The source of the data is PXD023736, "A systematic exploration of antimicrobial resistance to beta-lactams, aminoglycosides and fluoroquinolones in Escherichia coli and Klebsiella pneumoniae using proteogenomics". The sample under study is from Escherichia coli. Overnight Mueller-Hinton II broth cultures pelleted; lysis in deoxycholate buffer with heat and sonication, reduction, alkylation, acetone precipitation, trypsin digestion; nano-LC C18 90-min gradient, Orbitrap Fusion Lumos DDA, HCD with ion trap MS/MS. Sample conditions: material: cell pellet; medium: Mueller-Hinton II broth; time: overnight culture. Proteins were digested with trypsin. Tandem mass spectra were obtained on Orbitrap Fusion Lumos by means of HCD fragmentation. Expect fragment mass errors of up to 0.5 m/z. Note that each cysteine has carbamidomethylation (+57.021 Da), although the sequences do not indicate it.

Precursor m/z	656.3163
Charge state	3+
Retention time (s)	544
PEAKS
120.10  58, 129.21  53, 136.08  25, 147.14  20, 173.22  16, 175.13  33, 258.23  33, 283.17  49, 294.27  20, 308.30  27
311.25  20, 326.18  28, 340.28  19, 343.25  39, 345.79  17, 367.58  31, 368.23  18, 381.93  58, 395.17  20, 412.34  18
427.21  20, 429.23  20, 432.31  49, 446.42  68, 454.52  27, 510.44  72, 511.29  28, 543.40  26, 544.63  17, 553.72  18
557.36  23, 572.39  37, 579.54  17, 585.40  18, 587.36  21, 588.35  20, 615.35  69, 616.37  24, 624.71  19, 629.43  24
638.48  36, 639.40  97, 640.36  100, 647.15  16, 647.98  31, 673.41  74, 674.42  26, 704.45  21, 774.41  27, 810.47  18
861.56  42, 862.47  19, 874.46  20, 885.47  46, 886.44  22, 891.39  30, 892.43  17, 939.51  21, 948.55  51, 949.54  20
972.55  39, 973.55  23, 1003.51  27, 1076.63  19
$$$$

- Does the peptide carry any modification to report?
  None to report.

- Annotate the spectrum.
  [(175.13, "y(1) +R"), (343.25, "y(3) +PA"), (572.39, "y(5) +TQ"), (673.41, "y(6) +T"), (774.41, "y(7) +T"), (948.55, "y(9) +SS"), (1076.63, "y(10) +Q"), (615.35, "b(5)"), (308.30, "b(5)++"), (381.93, "b(6)++ +F"), (891.39, "b(7) +E"), (446.42, "b(7)++"), (510.44, "b(8)++ +Q"), (553.72, "b(9)++ +S"), (647.98, "b(11)++ +ST"), (432.31, "b(11)+++"), (326.18, "y(3)-NH3"), (874.46, "b(7)-NH3"), (587.36, "a(5)"), (861.56, "b(15)++ or y(8)"), (120.10, "imm(F)"), (136.08, "imm(Y)"), (616.37, "b(5) isotope"), (674.42, "y(6) isotope"), (892.43, "b(7) isotope"), (949.54, "y(9) isotope")]

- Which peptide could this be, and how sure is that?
  1. TGRYHFEQSSTTTQPAR | 0.99

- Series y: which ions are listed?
  y1, y3, y5, y6, y7, y9 and y10.

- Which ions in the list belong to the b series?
  b5, b6, b7, b8, b9 and b11.

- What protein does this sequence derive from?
  Cytochrome bd-I ubiquinol oxidase subunit 1 (cydA, P0ABJ9), residues 506 to 522.